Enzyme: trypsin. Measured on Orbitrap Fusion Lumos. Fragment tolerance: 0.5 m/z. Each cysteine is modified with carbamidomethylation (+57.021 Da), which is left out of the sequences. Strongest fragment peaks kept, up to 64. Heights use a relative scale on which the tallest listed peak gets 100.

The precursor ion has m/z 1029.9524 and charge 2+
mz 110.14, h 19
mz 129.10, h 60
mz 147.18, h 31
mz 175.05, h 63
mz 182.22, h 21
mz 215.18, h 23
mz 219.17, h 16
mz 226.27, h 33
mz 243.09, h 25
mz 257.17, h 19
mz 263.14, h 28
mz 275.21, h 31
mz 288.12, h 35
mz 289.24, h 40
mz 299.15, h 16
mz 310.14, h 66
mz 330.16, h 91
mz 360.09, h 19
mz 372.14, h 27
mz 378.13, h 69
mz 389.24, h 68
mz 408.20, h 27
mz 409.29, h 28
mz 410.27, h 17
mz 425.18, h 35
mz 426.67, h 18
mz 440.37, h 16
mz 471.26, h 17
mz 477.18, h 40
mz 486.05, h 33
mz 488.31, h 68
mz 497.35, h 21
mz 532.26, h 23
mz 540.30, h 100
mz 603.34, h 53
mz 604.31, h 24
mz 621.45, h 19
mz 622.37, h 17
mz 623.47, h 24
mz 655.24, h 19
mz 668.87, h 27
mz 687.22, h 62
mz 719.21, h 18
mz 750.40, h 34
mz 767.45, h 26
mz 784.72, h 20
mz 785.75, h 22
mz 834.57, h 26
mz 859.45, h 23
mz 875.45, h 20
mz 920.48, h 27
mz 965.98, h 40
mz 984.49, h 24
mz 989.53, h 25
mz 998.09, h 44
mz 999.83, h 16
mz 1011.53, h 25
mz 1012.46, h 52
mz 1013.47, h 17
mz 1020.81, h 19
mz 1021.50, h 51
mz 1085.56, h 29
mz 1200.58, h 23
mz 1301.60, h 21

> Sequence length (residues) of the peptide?
Residues: 18.

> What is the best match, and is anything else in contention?
[Gln->pyro-Glu]-QVVDDM[Oxidation]ATDTSM[Oxidation]FDVNKK (confidence 99%)

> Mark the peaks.
y(1)-H2O at 129.10; y(1) at 147.18; y(2)-H2O at 257.17; y(2) at 275.21; b(3) at 310.14; y(3)-NH3 at 372.14; y(3) at 389.24; b(4)-NH3 at 408.20; b(4) at 425.18; y(4)-NH3 at 471.26; y(4) at 488.31; b(5) at 540.30; y(5) at 603.34; y(5) isotope at 604.31; b(6) at 687.22; y(6) at 750.40; b(8) at 859.45; y(15)^2 at 875.45; y(8) at 984.49; parent-H2O^2 at 1020.81; y(9) at 1085.56; y(10) at 1200.58; y(11) at 1301.60

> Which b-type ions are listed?
b3, b4, b5, b6 and b8.

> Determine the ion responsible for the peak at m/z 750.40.
The peak at m/z 750.40 is the ion y(6), which here means the last 6 residues (FDVNKK), charge 1+.